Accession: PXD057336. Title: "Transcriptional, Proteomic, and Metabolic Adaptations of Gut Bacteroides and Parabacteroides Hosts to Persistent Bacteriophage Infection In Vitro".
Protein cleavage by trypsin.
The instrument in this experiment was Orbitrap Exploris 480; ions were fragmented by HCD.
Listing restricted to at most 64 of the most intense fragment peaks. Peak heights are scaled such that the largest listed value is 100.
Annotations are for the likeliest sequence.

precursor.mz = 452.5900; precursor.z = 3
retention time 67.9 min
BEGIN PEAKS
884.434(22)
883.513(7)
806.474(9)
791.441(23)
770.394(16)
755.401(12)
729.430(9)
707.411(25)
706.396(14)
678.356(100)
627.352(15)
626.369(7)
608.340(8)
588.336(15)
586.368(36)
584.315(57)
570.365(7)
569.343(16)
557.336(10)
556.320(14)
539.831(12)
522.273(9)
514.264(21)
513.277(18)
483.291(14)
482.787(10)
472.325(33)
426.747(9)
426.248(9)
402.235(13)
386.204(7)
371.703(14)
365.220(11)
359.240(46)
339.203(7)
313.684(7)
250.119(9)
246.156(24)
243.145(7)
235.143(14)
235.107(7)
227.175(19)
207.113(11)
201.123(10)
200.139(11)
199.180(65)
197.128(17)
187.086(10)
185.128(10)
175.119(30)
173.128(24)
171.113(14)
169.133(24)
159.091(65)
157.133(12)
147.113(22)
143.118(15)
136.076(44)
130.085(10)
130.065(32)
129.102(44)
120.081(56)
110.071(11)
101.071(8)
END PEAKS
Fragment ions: 175.119 [y1 +R] | 246.156 [y2 +A] | 359.240 [y3 +L] | 472.325 [y4 +L] | 586.368 [y5 +N] | 513.277 [b5] | 584.315 [b6 +A] | 770.394 [b7 +W] | 884.434 [b8 +N] | 569.343 [y5-NH3] | 556.320 [a6] | 159.091 [imm W]
Possible sequences:
#1 ADRVAAWNLLAR - 99%
Formula: C60H98N20O16
Calculated monoisotopic mass: 1354.7470 Da
Explained intensity: 29%
Bond coverage: 7 of 11
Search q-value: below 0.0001
Stretches of unproven order: A1-A5